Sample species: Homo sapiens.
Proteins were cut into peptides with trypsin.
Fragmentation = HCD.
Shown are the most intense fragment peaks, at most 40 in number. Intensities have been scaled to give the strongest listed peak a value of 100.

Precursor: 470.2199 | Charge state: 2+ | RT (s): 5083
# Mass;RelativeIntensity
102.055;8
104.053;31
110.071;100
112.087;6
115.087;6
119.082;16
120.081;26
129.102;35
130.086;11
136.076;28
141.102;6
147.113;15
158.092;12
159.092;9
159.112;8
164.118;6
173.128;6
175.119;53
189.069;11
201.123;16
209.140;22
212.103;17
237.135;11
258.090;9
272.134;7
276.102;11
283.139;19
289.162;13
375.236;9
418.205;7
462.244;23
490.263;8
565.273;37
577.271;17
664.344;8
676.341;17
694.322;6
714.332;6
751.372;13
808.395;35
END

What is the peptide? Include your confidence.
MGSVFENR
Probability correct: 0.99

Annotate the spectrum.
175.119 = y1, 289.162 = y2, 418.205 = y3, 565.273 = y4, 283.139 = y4^2+, 664.344 = y5, 751.372 = y6, 808.395 = y7, 189.069 = b2, 276.102 = b3, 158.092 = y1-NH3, 272.134 = y2-NH3, 258.090 = b3-H2O, 102.055 = imm. E, 104.053 = imm. M, 112.087 = imm. R-NH3, 120.081 = imm. F